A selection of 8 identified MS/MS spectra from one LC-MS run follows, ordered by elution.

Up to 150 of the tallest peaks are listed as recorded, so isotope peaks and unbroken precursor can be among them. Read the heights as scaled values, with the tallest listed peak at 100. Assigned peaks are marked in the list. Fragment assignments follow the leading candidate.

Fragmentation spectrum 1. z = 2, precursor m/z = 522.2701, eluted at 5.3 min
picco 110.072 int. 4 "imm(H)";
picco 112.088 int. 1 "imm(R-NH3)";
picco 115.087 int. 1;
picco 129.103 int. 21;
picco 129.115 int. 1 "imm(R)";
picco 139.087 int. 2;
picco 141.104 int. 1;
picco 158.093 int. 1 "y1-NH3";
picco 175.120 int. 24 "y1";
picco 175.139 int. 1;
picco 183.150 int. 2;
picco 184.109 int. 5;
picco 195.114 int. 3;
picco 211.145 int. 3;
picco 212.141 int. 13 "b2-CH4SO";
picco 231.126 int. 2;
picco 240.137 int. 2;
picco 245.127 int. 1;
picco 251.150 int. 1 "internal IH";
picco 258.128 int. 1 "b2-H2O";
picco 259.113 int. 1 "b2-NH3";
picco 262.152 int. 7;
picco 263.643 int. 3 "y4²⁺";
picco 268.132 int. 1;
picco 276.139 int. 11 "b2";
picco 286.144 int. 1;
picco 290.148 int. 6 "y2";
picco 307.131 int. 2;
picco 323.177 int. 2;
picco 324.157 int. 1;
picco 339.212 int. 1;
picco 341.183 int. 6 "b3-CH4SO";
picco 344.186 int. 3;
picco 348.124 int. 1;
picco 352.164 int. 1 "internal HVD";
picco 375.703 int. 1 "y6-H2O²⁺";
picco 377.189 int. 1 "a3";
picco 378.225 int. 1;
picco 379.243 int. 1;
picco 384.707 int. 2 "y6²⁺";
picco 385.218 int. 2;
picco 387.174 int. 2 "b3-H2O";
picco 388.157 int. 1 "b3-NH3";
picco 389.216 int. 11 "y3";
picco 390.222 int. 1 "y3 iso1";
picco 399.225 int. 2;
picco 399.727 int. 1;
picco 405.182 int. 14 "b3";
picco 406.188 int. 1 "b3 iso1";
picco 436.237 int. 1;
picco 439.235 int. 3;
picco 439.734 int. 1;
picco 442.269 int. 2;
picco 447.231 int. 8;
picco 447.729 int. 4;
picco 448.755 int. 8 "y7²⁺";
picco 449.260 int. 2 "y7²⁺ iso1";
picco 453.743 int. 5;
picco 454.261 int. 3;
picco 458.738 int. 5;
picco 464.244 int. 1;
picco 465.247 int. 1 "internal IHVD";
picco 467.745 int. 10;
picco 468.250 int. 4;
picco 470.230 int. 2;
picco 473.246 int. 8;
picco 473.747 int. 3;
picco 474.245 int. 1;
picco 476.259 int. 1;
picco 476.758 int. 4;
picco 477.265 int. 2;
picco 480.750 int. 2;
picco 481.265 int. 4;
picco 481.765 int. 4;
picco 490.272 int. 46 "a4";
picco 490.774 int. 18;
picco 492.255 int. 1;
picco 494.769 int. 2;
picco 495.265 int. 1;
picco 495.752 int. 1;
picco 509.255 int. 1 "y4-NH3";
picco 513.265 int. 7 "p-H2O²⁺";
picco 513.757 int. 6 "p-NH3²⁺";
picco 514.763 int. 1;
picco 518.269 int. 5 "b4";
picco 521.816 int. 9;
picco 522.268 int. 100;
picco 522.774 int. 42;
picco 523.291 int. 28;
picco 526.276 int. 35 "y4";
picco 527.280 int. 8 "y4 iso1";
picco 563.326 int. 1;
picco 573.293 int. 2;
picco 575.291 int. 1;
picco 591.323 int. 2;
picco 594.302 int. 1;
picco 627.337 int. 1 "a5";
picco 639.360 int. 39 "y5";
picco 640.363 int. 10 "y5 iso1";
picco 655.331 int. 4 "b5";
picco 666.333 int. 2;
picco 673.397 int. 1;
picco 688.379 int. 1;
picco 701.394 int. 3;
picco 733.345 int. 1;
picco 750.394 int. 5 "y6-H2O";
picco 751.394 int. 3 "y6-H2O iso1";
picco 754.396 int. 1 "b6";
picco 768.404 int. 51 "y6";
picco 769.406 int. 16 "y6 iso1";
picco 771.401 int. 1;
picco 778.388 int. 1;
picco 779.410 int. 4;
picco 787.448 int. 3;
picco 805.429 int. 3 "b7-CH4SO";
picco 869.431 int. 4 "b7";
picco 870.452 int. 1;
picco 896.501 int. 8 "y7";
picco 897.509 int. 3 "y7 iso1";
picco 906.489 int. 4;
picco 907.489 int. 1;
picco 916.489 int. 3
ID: M(ox)KEIHVDR - confident
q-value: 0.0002
Protein's organism: Acididesulfobacillus acetoxydans

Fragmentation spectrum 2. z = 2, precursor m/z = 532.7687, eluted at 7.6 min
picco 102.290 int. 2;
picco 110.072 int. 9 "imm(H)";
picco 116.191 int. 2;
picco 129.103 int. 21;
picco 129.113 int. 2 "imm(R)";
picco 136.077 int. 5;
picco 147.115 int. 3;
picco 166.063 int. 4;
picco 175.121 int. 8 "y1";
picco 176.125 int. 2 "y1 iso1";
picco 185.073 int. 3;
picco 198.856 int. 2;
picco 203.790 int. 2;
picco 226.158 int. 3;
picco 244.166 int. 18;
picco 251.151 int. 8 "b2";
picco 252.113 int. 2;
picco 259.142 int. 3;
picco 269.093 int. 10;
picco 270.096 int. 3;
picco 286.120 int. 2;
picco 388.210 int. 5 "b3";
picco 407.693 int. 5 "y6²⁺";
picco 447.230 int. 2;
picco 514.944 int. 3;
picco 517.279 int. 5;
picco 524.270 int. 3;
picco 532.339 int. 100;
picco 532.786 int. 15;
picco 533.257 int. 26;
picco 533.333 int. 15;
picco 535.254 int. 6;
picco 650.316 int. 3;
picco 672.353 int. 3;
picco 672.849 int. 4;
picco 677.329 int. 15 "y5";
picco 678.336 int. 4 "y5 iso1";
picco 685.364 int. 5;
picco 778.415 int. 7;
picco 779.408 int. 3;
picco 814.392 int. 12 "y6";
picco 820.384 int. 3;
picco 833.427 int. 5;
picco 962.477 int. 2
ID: IHHPEEFR - probable
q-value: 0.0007
Protein's organism: Acididesulfobacillus acetoxydans

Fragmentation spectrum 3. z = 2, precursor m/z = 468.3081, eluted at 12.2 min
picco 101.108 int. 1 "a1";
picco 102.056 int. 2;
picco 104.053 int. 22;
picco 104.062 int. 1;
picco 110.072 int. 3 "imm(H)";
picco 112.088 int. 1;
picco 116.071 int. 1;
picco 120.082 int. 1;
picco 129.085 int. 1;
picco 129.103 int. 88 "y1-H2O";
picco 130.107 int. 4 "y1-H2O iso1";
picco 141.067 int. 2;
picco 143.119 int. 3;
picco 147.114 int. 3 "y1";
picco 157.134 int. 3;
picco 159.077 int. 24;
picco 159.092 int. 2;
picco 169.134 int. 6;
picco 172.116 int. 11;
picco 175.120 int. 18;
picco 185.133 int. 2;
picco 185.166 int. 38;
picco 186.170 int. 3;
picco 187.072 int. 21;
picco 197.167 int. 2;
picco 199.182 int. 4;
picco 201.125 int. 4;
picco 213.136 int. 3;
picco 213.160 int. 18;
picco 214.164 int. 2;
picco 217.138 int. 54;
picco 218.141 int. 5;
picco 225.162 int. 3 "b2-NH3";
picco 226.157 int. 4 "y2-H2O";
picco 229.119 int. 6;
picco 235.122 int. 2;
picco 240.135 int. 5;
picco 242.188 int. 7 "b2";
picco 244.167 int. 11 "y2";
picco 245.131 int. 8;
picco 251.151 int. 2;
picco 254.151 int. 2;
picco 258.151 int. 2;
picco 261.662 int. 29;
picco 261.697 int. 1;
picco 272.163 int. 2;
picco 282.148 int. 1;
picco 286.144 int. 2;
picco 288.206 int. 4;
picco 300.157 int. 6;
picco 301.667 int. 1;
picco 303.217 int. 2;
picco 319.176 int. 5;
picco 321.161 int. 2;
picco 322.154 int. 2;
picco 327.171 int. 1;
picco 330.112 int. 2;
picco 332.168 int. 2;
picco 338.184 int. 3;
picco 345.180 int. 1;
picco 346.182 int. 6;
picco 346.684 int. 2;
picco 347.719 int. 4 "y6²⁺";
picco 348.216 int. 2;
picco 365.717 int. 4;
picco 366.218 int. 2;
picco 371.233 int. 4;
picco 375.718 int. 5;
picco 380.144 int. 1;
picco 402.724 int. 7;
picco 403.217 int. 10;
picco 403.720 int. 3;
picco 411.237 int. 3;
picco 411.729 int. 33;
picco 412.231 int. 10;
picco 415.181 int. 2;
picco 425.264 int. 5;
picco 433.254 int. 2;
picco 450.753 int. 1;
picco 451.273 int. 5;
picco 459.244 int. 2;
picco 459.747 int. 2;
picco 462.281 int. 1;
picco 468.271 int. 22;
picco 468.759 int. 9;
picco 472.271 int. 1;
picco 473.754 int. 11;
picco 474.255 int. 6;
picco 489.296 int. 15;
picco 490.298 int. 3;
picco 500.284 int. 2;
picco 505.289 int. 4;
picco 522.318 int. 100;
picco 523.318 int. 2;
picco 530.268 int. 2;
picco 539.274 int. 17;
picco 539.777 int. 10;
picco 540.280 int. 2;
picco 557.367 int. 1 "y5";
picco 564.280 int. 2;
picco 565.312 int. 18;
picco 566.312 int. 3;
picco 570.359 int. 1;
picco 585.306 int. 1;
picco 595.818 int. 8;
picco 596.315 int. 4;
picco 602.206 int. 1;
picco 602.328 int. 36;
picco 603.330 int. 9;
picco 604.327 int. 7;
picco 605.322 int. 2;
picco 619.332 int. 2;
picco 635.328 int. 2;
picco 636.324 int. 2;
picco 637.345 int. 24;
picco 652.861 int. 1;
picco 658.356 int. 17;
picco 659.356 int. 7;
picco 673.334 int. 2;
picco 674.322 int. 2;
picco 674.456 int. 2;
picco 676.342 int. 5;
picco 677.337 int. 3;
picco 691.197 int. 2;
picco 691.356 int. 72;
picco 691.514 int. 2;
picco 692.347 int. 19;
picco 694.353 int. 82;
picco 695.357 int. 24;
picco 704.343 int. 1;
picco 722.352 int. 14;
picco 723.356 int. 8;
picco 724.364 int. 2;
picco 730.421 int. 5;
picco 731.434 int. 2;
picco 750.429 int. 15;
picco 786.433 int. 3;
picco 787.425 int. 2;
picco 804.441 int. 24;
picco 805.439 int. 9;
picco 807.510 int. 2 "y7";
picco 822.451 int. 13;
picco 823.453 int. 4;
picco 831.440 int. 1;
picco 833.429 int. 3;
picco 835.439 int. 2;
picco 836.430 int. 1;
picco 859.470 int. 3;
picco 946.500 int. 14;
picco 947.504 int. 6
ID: KLHLTVPK - probable
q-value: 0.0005
Protein's organism: Acididesulfobacillus acetoxydans
Another precursor seems to contribute: VLSAIEM(ox)R (2+), giving y1 175.120, b2 213.160, y2 322.154, b4 371.233, y4 564.280, y6 722.352, y7 835.439

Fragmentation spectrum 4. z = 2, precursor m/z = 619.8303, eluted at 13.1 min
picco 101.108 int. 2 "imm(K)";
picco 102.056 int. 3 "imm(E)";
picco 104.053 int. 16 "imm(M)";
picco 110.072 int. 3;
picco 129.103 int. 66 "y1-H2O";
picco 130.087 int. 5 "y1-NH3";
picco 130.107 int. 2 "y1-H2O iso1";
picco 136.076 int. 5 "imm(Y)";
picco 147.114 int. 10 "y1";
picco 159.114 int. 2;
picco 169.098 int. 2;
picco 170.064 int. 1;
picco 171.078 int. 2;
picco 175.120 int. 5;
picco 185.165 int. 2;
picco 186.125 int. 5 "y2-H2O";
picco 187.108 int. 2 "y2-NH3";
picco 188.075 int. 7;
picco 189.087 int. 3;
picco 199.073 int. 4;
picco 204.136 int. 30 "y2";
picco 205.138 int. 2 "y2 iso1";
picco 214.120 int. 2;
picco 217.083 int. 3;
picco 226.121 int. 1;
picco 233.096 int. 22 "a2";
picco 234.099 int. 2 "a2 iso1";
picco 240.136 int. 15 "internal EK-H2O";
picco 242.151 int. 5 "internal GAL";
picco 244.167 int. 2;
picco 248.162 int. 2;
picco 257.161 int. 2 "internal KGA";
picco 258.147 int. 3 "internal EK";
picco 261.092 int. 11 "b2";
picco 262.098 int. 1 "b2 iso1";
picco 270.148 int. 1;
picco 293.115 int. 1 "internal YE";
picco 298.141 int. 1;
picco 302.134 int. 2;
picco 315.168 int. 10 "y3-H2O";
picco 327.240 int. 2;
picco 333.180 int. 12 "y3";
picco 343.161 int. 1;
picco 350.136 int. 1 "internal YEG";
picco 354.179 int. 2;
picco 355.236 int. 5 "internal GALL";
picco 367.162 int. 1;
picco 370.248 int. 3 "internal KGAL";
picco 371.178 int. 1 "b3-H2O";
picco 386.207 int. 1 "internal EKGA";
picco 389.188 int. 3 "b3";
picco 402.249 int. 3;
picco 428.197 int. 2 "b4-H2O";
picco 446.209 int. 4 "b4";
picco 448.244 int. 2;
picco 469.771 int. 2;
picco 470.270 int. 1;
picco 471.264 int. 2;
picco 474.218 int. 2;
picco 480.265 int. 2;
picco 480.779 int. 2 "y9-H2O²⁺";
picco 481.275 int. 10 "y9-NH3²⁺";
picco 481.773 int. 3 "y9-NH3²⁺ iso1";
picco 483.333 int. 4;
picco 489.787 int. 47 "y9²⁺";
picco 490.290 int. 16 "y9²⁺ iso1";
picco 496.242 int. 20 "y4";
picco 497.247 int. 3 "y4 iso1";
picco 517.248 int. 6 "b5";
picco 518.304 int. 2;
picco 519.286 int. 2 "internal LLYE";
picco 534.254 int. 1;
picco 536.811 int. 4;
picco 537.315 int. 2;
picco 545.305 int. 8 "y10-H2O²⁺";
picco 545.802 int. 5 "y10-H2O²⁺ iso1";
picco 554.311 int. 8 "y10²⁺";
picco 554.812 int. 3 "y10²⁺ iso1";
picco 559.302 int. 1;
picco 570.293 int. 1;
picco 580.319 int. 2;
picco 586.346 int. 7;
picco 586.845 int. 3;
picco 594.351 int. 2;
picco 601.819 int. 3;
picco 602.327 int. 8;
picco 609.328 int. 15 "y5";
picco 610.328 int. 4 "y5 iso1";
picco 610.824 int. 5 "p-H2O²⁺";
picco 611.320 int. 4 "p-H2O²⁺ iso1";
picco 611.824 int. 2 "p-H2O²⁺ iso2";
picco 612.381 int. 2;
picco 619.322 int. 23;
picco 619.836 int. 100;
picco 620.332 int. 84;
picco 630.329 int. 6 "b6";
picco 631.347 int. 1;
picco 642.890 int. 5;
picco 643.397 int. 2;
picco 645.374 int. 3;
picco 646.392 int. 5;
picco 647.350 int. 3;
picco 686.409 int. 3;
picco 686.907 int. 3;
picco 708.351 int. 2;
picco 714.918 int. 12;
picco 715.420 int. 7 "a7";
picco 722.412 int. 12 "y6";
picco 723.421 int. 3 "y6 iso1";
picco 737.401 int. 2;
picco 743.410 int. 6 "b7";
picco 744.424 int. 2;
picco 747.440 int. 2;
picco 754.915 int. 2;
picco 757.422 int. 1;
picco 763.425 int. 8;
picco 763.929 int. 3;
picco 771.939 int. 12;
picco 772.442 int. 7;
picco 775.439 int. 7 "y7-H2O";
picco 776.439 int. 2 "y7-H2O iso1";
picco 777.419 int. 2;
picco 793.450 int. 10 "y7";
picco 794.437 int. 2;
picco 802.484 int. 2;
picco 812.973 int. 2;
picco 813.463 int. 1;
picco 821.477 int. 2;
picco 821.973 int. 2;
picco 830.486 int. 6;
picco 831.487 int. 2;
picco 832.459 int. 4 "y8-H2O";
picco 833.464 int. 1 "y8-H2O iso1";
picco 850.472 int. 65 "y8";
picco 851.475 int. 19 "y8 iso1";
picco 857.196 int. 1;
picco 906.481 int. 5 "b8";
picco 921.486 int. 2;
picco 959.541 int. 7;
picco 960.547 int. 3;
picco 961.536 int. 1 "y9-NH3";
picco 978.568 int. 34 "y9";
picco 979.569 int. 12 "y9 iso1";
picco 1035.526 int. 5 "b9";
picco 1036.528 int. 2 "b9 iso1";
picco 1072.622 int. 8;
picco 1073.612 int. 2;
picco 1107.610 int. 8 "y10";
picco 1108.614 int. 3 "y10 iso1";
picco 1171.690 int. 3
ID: MEKGALLYEGK - confident
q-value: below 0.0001
Protein's organism: Acididesulfobacillus acetoxydans
Another precursor seems to contribute: ESVNGSLVLEGKKDQVR (3+), giving y1 175.120, b2 217.083, y3 402.249, y5 645.374, y7 830.486, y9 1072.622, y10 1171.690

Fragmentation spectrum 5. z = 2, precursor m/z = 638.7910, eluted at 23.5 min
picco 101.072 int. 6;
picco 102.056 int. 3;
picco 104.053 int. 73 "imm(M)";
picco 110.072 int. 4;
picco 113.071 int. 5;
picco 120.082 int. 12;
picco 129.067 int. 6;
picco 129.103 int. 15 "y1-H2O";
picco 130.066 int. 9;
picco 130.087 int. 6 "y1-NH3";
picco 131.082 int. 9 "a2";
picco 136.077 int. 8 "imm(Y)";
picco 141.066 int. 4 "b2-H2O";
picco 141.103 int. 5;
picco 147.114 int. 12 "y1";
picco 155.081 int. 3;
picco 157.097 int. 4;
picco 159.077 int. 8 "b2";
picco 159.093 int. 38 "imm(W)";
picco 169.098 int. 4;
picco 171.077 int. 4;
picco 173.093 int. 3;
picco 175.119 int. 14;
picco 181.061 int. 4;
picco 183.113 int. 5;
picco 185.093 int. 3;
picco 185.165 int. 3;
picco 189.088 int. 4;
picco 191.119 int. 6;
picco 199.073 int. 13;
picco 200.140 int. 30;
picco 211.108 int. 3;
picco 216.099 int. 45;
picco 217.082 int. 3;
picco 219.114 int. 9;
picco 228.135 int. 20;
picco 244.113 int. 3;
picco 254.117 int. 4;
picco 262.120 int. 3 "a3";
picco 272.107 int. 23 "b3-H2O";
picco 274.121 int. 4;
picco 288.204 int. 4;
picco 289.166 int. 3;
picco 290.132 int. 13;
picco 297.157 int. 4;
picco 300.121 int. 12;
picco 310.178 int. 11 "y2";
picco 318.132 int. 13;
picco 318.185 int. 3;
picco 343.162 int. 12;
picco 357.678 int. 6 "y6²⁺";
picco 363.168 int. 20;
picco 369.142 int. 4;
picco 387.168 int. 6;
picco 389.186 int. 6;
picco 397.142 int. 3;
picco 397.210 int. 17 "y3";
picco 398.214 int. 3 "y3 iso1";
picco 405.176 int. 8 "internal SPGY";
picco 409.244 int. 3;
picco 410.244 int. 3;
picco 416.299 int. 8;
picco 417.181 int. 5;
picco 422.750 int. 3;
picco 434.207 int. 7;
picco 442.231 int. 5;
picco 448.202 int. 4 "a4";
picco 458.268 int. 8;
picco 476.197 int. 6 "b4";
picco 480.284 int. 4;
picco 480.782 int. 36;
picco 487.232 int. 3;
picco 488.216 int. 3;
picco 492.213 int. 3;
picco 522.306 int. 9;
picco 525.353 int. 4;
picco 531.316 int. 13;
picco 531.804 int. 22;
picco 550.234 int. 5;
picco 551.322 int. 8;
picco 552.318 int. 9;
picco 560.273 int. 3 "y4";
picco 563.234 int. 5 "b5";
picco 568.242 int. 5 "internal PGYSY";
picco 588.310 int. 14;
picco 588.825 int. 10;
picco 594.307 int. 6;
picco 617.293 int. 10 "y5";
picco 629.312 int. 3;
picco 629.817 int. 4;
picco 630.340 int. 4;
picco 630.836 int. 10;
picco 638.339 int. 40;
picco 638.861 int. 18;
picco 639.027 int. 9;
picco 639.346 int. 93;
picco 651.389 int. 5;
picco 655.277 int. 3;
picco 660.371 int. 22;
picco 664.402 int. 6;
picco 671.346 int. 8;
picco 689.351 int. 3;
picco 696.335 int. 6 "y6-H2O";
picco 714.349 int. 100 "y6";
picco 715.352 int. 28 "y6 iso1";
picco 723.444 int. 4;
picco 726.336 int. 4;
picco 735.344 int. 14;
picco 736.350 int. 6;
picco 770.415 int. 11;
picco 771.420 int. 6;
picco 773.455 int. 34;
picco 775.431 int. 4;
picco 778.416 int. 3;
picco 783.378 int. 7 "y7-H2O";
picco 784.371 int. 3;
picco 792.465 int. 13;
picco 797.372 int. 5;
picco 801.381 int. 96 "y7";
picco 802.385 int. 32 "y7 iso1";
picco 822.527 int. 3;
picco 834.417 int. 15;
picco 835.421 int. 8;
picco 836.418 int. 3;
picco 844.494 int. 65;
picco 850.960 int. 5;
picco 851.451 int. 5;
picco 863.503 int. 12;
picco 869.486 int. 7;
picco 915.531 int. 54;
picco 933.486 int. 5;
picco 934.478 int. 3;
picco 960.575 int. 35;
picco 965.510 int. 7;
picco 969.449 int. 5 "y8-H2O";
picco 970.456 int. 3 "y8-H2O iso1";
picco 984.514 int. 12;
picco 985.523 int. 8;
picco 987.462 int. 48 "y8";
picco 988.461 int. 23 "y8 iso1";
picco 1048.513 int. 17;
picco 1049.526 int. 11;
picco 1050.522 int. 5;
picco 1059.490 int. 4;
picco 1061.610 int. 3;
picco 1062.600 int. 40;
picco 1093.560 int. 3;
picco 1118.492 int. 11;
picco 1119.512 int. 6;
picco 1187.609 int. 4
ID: GTMWSPGYSYK - confident
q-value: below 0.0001
Another precursor seems to contribute: DTTPAQLAAVYK (2+), giving b2 217.082, b3 318.132, y3 409.244, y4 480.284, y5 551.322, y6 664.402, y7 792.465, y8 863.503, y10 1061.610

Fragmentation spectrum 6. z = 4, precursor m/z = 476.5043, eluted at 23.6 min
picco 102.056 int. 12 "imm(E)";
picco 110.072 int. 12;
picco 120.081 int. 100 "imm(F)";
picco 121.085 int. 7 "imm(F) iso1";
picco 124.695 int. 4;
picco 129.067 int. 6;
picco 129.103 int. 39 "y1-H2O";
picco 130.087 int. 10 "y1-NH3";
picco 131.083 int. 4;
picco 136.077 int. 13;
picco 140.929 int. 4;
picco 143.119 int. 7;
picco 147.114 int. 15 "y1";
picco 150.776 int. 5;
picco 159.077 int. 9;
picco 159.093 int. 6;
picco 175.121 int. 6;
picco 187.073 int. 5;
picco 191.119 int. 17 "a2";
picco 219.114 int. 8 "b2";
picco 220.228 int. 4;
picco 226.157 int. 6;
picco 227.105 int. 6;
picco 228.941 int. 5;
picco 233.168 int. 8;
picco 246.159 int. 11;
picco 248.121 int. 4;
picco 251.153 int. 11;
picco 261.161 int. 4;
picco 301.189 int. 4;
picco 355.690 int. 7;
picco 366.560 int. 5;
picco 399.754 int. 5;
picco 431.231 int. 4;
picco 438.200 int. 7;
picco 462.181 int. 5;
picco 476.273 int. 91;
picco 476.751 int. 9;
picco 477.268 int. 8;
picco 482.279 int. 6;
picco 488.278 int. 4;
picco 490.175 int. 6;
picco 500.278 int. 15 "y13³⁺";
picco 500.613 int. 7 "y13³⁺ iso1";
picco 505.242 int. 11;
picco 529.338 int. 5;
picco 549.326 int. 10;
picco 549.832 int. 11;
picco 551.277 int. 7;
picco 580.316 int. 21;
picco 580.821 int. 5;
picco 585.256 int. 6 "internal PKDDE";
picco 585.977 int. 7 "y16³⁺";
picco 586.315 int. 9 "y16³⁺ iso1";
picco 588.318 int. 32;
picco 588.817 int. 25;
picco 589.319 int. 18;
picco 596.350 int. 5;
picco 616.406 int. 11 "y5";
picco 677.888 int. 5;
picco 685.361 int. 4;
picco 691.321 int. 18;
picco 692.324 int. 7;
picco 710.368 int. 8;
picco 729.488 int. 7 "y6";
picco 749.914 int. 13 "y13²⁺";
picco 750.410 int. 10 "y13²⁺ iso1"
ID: FAGEPKDDEANIDKLLK - probable
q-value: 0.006
Protein's organism: Acididesulfobacillus acetoxydans

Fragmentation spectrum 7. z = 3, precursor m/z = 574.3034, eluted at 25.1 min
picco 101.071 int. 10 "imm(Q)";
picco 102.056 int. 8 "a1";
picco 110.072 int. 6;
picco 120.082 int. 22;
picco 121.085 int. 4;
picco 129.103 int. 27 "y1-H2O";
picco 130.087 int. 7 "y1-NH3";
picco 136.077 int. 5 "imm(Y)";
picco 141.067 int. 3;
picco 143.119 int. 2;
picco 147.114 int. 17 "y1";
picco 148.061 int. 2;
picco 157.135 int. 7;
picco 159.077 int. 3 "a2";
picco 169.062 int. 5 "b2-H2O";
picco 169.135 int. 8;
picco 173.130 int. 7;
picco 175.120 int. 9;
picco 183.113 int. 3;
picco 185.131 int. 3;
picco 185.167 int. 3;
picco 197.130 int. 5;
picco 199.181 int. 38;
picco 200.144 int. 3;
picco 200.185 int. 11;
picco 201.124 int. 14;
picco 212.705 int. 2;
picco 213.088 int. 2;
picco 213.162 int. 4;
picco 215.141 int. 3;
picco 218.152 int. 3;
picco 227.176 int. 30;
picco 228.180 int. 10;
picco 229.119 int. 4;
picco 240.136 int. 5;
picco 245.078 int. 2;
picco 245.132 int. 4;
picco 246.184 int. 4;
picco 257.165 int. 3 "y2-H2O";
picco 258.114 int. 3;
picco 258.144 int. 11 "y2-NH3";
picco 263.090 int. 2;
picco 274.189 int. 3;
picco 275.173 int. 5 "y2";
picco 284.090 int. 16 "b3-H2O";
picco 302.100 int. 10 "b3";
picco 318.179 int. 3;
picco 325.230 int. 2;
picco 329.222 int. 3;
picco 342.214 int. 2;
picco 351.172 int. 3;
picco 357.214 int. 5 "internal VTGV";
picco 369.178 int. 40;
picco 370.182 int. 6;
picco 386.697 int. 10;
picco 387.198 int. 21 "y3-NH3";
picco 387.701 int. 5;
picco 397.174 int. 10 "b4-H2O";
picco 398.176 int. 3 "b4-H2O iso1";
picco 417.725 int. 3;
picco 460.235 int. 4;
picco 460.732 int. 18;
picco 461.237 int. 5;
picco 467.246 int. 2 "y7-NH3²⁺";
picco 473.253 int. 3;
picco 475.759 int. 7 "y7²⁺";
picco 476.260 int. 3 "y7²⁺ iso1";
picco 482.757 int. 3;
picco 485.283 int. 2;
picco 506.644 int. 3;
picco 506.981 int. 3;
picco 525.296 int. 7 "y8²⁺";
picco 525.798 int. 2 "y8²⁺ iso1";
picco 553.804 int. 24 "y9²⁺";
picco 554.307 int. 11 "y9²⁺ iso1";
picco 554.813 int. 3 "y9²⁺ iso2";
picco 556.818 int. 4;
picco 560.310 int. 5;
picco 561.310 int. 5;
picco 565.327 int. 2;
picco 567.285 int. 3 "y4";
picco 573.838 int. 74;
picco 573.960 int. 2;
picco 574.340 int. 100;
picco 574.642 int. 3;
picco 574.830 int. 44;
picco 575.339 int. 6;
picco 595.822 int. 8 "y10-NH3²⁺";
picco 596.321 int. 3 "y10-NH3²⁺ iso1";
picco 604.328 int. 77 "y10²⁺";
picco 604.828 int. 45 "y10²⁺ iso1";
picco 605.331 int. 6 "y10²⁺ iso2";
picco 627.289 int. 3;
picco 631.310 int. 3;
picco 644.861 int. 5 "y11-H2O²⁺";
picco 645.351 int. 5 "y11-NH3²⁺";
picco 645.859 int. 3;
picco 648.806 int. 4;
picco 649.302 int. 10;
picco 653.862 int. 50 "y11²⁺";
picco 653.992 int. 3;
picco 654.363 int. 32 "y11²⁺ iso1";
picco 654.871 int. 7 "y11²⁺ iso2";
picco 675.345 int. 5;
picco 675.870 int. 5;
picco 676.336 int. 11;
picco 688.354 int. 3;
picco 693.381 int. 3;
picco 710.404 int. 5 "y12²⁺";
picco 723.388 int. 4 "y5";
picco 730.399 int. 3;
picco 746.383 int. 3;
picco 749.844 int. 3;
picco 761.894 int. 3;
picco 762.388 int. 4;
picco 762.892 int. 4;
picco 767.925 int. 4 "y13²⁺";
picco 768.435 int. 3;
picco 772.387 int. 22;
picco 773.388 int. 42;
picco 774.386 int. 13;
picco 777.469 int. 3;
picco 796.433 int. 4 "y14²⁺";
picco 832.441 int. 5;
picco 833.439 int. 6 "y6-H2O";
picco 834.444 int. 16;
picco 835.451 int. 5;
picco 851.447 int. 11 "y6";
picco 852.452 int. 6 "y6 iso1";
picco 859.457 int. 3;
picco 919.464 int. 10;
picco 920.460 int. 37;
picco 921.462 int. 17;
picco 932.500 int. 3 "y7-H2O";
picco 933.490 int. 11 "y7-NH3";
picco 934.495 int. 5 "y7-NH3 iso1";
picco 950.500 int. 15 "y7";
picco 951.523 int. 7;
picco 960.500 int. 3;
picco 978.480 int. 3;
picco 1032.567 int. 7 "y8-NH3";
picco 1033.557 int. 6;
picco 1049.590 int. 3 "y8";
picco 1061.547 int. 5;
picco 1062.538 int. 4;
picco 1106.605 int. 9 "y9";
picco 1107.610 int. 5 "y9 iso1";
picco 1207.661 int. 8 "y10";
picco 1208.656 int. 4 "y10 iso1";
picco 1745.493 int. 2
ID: EGDIVTGVVQRYEQK - confident
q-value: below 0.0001
Protein's organism: Acididesulfobacillus acetoxydans

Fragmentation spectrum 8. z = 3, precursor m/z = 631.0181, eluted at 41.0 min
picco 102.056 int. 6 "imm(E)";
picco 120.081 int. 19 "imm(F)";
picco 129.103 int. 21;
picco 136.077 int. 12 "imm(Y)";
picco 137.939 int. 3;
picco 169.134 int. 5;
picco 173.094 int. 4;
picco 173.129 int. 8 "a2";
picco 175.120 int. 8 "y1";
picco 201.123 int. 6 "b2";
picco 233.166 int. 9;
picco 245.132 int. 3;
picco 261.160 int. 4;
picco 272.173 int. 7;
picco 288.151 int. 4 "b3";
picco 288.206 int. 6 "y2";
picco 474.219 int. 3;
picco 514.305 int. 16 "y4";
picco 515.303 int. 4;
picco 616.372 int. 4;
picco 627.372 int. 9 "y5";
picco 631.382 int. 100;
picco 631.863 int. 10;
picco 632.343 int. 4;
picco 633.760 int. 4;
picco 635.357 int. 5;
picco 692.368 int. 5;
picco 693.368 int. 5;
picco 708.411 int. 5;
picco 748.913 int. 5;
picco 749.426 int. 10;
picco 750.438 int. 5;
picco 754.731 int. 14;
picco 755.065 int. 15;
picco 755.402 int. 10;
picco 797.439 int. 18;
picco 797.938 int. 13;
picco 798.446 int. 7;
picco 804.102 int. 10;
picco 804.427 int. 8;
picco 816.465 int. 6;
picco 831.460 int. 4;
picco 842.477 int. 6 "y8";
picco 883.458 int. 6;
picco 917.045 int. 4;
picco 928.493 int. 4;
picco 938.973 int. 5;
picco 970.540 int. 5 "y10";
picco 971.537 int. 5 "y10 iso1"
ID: TVSPLFLYGAGSALPELR - probable
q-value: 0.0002
Protein's organism: Acididesulfobacillus acetoxydans

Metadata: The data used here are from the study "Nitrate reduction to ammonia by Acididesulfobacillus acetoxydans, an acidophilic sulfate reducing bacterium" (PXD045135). Organism(s): Acididesulfobacillus acetoxydans. The sample: strain: DSM 29876; material: cells; medium: anoxic basal medium with glycerol and yeast extract; time: mid-exponential phase; treatment: nitrate as electron acceptor (20 mM nitrate). Proteins were digested with trypsin. Recorded with HCD fragmentation (instrument: Orbitrap Exploris 480).